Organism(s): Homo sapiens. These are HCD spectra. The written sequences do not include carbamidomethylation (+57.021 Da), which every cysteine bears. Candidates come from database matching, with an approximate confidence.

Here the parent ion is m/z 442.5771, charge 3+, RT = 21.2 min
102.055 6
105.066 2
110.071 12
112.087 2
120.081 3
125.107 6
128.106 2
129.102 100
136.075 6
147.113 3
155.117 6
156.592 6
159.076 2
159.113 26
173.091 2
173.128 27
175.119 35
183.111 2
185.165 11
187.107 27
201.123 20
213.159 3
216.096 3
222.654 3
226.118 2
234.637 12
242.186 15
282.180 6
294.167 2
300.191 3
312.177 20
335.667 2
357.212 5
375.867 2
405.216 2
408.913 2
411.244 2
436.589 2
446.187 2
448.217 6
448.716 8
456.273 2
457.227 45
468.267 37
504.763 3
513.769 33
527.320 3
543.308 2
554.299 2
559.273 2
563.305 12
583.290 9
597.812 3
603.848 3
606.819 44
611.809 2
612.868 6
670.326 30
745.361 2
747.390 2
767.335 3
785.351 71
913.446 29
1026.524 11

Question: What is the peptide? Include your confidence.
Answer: LSVLKDSDGVHR, probability 99%

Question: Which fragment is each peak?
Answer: 110.071 [immonium H]; 112.087 [immonium R-NH3]; 156.592 [y2 2+]; 159.113 [SV-CO internal]; 173.128 [a2]; 175.119 [y1]; 183.111 [b2-H2O]; 185.165 [VL-CO internal]; 187.107 [SV internal]; 201.123 [b2]; 213.159 [VL internal]; 234.637 [y4 2+]; 242.186 [LK internal]; 282.180 [b3-H2O]; 294.167 [y2-H2O]; 300.191 [b3]; 312.177 [y2]; 335.667 [y6 2+]; 357.212 [LKD internal]; 411.244 [y3]; 446.187 [KDSD internal]; 448.217 [y8-H2O 2+]; 448.716 [y8-NH3 2+]; 457.227 [y8 2+]; 468.267 [y4]; 504.763 [y9-H2O 2+]; 513.769 [y9 2+]; 554.299 [y10-H2O 2+]; 563.305 [y10 2+]; 583.290 [y5]; 597.812 [y11-H2O 2+]; 606.819 [y11 2+]; 670.326 [y6]; 767.335 [y7-H2O]; 785.351 [y7]; 913.446 [y8]; 1026.524 [y9]

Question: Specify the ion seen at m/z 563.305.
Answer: That's y10 2+ at m/z 563.305, in other words the last 10 residues (VLKDSDGVHR), charge 2+.

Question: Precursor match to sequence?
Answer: Computed m/z 442.5772, giving -0.3 ppm error.